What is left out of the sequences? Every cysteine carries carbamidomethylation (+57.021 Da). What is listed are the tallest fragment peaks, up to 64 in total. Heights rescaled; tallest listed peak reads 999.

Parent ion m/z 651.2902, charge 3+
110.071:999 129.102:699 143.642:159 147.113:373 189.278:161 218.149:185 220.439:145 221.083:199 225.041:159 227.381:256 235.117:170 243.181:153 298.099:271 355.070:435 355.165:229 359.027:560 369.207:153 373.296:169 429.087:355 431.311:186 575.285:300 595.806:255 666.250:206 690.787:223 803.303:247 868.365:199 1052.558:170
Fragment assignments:
  147.113 y1
  218.149 y2
  575.285 y11^2
  298.099 b2
  666.250 b6
  803.303 b7
  690.787 b12^2
  129.102 y1-18
  355.165 APGE internal
  110.071 imm H
Matches: {"HCGSHSHPHNTQAPGEAK": "90%"}
Modified residues: only the fixed ones; Chemical formula: C79H118N30O27S; Mass error: -0.8 ppm; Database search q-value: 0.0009; Species: Homo sapiens; Measured neutral mass: 1950.849 Da

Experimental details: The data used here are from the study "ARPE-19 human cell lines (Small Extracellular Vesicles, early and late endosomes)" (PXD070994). The sample derives from Homo sapiens. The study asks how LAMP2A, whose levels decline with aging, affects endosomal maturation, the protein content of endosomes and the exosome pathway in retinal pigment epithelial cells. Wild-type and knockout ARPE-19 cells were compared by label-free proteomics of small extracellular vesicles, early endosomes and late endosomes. Conditions of this sample: strain: ARPE-19; material: late endosomes; genotype: wild type. Digestion protease: trypsin. The measurements were made on Q Exactive HF.